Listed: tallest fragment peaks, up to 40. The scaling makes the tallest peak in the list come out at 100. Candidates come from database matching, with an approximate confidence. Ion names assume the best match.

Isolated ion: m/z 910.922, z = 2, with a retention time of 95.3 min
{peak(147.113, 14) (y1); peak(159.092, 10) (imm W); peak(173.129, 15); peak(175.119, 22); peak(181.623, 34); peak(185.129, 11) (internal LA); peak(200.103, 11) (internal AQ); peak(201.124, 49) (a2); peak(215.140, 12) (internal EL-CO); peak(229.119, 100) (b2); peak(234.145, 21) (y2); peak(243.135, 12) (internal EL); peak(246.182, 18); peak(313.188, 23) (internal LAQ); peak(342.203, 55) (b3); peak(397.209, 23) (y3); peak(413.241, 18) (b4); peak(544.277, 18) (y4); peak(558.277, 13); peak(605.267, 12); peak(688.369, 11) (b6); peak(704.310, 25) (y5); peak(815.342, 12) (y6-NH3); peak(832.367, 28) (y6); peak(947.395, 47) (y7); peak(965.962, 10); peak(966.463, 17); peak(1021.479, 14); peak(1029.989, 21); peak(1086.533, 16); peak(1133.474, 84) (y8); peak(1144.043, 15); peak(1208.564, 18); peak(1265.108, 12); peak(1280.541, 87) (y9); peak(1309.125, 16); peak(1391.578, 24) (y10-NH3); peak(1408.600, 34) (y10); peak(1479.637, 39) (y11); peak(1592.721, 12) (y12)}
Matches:
#1 VELAQFWDQC[Carbamidomethyl]FYSK (99%)
Calculated monoisotopic mass: 1819.8240 Da | Bond coverage: 12 of 13 | Source protein: Protein regulator of cytokinesis 1 isoform X1 (Prc1, A0A9J7FMG0) | Location: 299-312 | Organism: Cricetulus griseus

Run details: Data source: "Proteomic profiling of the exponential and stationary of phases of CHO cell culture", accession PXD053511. Source species: Cricetulus griseus. Sample conditions: strain: CHO-K1GS (non-antibody producing); material: cell pellet; medium: CD FortiCHO with 4 mM L-glutamine; treatment: cycloheximide before harvest; dose: 100 µg/ml for 5 min; time: 96 h (exponential phase). The enzyme used for digestion was trypsin. The measurements used Orbitrap Eclipse as the mass spectrometer and HCD for fragmentation.